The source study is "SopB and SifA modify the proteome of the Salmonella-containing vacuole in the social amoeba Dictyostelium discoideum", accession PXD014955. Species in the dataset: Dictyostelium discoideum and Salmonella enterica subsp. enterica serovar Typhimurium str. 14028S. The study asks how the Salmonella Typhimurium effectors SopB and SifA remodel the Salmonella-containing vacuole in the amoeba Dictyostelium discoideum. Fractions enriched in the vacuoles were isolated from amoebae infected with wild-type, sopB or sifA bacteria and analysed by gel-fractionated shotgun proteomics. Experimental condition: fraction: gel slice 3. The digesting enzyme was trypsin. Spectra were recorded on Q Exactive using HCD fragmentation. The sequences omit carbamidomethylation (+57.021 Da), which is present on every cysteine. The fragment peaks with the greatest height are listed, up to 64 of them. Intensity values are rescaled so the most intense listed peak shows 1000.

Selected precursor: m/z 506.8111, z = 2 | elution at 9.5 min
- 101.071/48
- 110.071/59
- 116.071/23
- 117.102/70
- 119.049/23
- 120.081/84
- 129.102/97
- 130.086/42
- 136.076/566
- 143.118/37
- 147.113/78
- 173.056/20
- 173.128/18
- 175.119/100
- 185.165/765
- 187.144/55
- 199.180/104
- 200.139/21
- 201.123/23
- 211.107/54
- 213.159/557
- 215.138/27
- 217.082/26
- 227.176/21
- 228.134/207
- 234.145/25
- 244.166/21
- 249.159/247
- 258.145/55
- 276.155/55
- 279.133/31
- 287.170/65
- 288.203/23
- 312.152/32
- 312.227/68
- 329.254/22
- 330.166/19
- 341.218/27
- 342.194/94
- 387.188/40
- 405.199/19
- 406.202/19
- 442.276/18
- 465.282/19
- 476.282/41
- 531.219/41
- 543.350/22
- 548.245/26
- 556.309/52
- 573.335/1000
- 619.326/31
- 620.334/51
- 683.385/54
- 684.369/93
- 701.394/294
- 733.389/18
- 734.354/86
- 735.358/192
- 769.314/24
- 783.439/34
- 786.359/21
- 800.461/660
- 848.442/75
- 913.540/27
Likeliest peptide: VIVQPSTLR (99%)
Modifications: none
Error: -0.0 ppm
Explained intensity: 63%
Backbone bonds with an ion: 7 of 8
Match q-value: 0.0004
Taxon: Dictyostelium discoideum
Residues whose order the peaks leave open: S6-T7
Ion assignments: 101.071 -> immonium Q | 175.119 -> y(1) | 185.165 -> a(2) | 187.144 -> internal-TL-28 | 200.139 -> internal-VQ-28 | 213.159 -> b(2) | 215.138 -> internal-TL | 228.134 -> internal-VQ | 287.170 -> y(5)^2 | 288.203 -> y(2) | 312.227 -> b(3) | 341.218 -> internal-IVQ | 342.194 -> y(6)-18^2 | 476.282 -> y(4) | 556.309 -> y(5)-17 | 573.335 -> y(5) | 683.385 -> y(6)-18 | 684.369 -> y(6)-17 | 701.394 -> y(6) | 783.439 -> y(7)-17 | 800.461 -> y(7) | 913.540 -> y(8)
Likely interfering peptide: YLDTLEEK (2+), giving 147.113 -> y(1) | 276.155 -> y(2) | 405.199 -> y(3) | 619.326 -> y(5) | 734.354 -> y(6) | 735.358 -> b(6)